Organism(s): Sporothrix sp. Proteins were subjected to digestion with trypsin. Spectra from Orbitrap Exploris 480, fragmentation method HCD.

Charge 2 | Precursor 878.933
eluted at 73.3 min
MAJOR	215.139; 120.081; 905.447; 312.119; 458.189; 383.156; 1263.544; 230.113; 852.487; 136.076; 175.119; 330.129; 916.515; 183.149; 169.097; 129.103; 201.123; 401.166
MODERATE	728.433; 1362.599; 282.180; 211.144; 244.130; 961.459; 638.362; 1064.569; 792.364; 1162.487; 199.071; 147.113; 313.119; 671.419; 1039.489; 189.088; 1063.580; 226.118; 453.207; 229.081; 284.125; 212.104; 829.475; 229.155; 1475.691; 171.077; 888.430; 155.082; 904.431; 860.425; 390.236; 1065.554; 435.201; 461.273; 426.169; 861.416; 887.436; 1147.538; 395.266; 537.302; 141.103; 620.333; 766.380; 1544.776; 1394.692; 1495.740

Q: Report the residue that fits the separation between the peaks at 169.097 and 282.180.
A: Observed difference: 113.083. Matching residue: leucine or isoleucine (L/I). Residue mass: 113.084.

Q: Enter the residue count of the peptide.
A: Its length is 15 residues.

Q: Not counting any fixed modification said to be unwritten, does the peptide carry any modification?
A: Nope.

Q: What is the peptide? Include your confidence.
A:
* APIIVTGYTQYDMER (99%)

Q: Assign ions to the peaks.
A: imm(Y) 136.076 | a2 141.103 | b2 169.097 | y1 175.119 | b3 282.180 | b4 395.266 | y3 435.201 | b9 916.515 | y9 1162.487 | y10 1263.544 | y11 1362.599 | y12 1475.691

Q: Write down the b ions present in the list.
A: b2, b3, b4 and b9.